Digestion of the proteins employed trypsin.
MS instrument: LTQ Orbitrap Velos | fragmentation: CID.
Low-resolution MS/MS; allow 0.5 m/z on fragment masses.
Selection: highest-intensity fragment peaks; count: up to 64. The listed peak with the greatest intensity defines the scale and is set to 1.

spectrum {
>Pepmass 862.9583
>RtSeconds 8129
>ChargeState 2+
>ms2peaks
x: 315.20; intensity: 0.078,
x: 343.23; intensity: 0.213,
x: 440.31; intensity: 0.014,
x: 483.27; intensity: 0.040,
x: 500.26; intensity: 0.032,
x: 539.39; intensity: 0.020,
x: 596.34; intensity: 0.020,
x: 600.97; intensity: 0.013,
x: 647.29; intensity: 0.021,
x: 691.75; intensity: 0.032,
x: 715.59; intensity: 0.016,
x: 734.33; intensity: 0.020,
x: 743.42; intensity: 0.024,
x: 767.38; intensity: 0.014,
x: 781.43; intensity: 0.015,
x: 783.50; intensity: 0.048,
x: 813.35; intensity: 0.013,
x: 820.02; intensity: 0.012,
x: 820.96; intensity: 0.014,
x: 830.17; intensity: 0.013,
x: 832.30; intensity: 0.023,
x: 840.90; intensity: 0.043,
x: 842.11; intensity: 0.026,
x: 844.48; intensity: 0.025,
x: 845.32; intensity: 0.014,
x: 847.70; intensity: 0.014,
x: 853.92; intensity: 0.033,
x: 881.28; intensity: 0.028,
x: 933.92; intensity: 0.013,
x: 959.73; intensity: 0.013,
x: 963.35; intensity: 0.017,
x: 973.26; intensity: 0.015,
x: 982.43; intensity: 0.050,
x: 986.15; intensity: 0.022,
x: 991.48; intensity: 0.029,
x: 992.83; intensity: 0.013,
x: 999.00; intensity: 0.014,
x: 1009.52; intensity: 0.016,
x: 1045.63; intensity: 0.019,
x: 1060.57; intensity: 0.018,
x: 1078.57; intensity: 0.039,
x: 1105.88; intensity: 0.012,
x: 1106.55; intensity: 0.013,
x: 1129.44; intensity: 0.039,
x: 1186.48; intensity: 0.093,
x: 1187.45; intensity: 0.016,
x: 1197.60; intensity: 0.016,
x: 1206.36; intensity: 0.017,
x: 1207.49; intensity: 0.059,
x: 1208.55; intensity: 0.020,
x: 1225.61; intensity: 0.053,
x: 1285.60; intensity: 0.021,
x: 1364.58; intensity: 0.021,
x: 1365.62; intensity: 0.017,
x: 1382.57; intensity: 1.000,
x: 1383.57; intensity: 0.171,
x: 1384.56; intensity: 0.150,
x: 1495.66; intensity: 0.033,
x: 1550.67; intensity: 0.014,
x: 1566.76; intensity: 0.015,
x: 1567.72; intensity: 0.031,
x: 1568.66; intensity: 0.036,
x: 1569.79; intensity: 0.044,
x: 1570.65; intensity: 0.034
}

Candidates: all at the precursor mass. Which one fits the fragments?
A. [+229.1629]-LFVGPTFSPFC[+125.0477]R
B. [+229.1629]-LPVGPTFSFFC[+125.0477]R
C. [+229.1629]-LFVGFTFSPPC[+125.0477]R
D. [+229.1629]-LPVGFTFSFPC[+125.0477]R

The peptide is [+229.1629]-LPVGFTFSFPC[+125.0477]R (D). Matching the b and y ions to the spectrum gives 12 for A, 10 for B, 6 for C and 20 for D.

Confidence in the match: 99%
Peak annotations: 500.26 -> y3, 647.29 -> y4, 881.28 -> y6, 982.43 -> y7, 1129.44 -> y8, 1186.48 -> y9, 1285.60 -> y10, 1382.57 -> y11, 691.75 -> y11^2, 343.23 -> b1, 539.39 -> b3, 596.34 -> b4, 743.42 -> b5, 844.48 -> b6, 991.48 -> b7, 1078.57 -> b8, 1225.61 -> b9, 1364.58 -> y11-18, 1060.57 -> b8-18, 1207.49 -> b9-18, 315.20 -> a1, 853.92 -> p-18^2, 845.32 -> b6+i, 1187.45 -> y9+i, 1208.55 -> b9-18+i, 1383.57 -> y11+i